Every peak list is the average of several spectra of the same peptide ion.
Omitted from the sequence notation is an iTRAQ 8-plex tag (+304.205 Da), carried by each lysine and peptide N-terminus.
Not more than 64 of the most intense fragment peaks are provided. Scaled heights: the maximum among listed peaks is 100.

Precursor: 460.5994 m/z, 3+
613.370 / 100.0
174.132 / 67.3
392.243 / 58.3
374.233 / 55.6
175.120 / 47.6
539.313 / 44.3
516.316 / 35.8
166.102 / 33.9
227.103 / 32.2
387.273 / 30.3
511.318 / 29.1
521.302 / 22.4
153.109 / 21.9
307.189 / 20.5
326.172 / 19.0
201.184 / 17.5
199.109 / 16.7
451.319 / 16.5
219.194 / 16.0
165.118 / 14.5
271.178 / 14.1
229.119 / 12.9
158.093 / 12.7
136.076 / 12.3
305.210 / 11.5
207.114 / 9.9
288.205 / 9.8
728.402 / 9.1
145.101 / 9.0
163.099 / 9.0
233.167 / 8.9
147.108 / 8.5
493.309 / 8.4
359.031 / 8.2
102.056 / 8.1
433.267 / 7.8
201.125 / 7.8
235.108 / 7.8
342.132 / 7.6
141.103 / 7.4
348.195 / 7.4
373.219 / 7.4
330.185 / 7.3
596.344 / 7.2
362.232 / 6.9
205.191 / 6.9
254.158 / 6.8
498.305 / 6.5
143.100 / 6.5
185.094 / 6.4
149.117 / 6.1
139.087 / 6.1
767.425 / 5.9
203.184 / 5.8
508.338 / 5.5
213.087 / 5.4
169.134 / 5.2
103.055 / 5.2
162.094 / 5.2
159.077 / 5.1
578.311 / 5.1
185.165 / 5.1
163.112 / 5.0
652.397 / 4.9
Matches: {"SFIDPEVLR": "near certain"}
Elemental formula: C56[13C]7H102N15[15N]O18
Calculated mass: 1378.7763 Da
Share of listed intensity explained: 57%
Bonds covered: 8 of 8
Peak assignments:
| m/z | ion |
|---|---|
| 175.120 | y_1 |
| 288.205 | y_2 |
| 387.273 | y_3 |
| 516.316 | y_4 |
| 613.370 | y_5 |
| 307.189 | y_5^2 |
| 728.402 | y_6 |
| 330.185 | y_8^3 |
| 392.243 | b_1 |
| 539.313 | b_2 |
| 652.397 | b_3 |
| 767.425 | b_4 |
| 158.093 | y_1-17 |
| 271.178 | y_2-17 |
| 498.305 | y_4-18 |
| 596.344 | y_5-17 |
| 521.302 | b_2-18 |
| 511.318 | a_2 |
| 185.094 | internal DP-28 |
| 199.109 | internal PE-28 |
| 201.125 | internal ID-28 |
| 213.087 | internal DP |
| 227.103 | internal PE |
| 229.119 | internal ID |
| 326.172 | internal IDP |
| 342.132 | internal DPE |
| 102.056 | immonium E |
| 305.210 | whole tag |

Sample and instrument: The sample was prepared from Escherichia coli. Which fragmentation method? HCD.